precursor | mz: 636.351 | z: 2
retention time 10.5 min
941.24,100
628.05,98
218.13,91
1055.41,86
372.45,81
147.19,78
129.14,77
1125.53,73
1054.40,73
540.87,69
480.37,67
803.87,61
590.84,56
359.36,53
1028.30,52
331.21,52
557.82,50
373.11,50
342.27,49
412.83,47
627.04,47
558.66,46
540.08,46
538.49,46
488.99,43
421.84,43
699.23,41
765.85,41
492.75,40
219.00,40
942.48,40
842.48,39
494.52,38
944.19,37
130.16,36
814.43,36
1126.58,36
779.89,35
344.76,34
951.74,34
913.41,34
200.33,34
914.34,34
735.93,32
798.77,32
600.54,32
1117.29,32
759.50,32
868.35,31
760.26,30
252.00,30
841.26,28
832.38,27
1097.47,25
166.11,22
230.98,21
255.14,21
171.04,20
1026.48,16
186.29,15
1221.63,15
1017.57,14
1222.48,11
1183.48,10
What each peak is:
y1-H2O: 129.14
y1: 147.19
y2: 218.13
y3: 331.21
y8^2: 421.84
b5-H2O: 540.08
prec-H2O^2: 627.04
y8: 842.48
y9: 913.41
b9: 941.24
a10: 1026.48
y10: 1028.30
b10: 1054.40
a11: 1097.47
b11: 1125.53
b11 isotope: 1126.58
Call: ENDAQLAKAIAK
How sure: more likely than not, 75%
Alternatives: EEIERGQVLAK - less likely, 5%; something else - less likely, 20%
Neutral mass: 1270.687 Da

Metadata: Enzymatic digestion was performed using trypsin. Acquisition: HCD on Orbitrap Fusion. Fragment m/z values are accurate only to about 0.5.